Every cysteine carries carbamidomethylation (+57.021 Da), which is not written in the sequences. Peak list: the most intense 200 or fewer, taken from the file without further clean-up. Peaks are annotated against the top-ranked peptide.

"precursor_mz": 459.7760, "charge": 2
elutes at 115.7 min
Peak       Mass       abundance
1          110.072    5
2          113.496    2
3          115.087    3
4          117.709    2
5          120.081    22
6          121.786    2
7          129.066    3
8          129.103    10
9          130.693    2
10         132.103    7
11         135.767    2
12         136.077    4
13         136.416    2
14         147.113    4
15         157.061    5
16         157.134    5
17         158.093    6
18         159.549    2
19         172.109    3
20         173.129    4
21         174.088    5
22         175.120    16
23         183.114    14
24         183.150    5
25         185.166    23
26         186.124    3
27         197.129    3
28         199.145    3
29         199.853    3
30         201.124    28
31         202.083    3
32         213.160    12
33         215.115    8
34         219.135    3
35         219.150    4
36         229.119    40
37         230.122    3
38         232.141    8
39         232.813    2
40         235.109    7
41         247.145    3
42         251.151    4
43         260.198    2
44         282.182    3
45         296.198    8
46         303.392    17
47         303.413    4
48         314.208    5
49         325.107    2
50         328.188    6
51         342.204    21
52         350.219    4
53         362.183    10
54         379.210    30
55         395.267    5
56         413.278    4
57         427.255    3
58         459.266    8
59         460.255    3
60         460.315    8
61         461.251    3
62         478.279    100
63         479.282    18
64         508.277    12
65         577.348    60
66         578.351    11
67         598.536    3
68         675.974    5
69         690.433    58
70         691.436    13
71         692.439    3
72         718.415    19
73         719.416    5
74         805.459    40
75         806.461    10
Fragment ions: 175.120 y1 +R, 232.141 y2 +G, 379.210 y3 +F, 478.279 y4 +V, 577.348 y5 +V, 690.433 y6 +L, 805.459 y7 +D, 229.119 b2 +LD, 342.204 b3 +L, 158.093 y1-NH3, 215.115 y2-NH3, 362.183 y3-NH3, 201.124 a2, 314.208 a3, 185.166 int LV-CO, 199.145 int VV, 213.160 int LV, 219.150 int VF-CO, 247.145 int VF, 328.188 int DLV, 427.255 int DLVV, 120.081 F immonium, 230.122 b2 iso1, 479.282 y4 iso1, 578.351 y5 iso1, 691.436 y6 iso1, 692.439 y6 iso2, 806.461 y7 iso1
First choice: LDLVVFGR
Chance of being right: 99%
Close rivals: none
PTMs: none | Calculated mass: 917.5335 Da | Precursor error: +4.3 ppm | Species: Drosophila melanogaster | Neutral mass: 917.537 Da | Cleavage: one end was not made by the enzyme | Residues the ladder does not order: none

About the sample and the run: Sample species: Drosophila melanogaster. The protein sample was treated with trypsin for digestion. For these spectra the fragmentation method was HCD.